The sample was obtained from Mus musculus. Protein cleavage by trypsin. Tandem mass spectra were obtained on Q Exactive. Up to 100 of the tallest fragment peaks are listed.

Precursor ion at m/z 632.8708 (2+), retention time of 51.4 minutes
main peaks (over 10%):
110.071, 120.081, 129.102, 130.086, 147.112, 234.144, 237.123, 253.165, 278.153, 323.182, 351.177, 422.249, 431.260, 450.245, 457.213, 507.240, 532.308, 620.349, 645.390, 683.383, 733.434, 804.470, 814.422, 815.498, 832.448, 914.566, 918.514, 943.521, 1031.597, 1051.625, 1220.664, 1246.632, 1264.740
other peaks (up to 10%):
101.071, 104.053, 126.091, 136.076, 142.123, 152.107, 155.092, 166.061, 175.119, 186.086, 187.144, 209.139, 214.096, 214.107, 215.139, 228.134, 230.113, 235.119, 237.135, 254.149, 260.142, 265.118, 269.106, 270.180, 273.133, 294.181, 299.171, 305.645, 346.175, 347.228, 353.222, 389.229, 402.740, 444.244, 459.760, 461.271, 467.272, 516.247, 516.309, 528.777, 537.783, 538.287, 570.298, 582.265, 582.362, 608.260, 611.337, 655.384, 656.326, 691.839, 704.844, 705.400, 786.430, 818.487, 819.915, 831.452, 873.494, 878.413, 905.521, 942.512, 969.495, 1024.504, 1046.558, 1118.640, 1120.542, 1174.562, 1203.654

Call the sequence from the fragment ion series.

With a charge of 2+, the precursor at m/z 632.8708 amounts to 1263.727 Da as a neutral molecule.

From the C-terminus, the y series, with water plus one proton (19.018) as its origin:
y1 147.112: +128.094 = K
y2 234.144: +87.032 = S
y3 347.228: +113.084 = L/I
y4 461.271: +114.043 = N
y5 532.308: +71.037 = A
y6 645.390: +113.082 = L/I
y 815.498: +170.108 = a gap that may be A + V, or G + L/I (this step gives no order)
y 914.566: +99.068 = V
y 1051.625: +137.059 = H
Remaining mass between the last y ion and MH+: 213.11 = a gap that may be G + R, or N + V (this step gives no order)

b series, read from the N-terminus, starting from a proton (1.007):
b 351.177: +350.170 = residues left unassigned
b 450.245: +99.068 = V
b 620.349: +170.104 = a gap that may be A + V, or G + L/I (this step gives no order)
b 733.434: +113.085 = L/I
b 804.470: +71.036 = A
b 918.514: +114.044 = N
b 1031.597: +113.083 = L/I
b 1118.640: +87.043 = S
Remainder from the last b ion to MH+ minus water: 128.08 = K

Together the steps give {213.11}HV{170.104}LANLSK, with each open stretch written as its mass. Each L may be isoleucine.

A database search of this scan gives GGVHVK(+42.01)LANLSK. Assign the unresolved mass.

213.11: GGV, 213.111 by calculation
170.104: K(+42.01), 170.106 by calculation
The whole peptide comes to 1263.730 Da, against 1263.727 measured.

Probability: 0.99
Peaks accounted for:
m/z 1264.740: parent
m/z 129.102: y1-H2O
m/z 1051.625: y9
m/z 110.071: Imm-H
m/z 815.498: y7
m/z 918.514: b9
m/z 147.112: y1
m/z 234.144: y2
m/z 914.566: y8
m/z 351.177: b4
m/z 1031.597: b10
m/z 804.470: b8
m/z 450.245: b5
m/z 620.349: b6
m/z 733.434: b7
m/z 130.086: y1-NH3
m/z 323.182: a4
m/z 645.390: y6
m/z 422.249: a5
m/z 532.308: y5
m/z 347.228: y3
m/z 237.135: int VH
m/z 228.134: int NL
m/z 461.271: y4
m/z 459.760: b9(2+)
m/z 209.139: int VH-CO
m/z 270.180: int VK(+42.01)
m/z 1118.640: b11
m/z 299.171: int LAN
m/z 444.244: y4-NH3
m/z 126.091: Imm-K(ac)-NH3
m/z 186.086: int AN
m/z 402.740: b8(2+)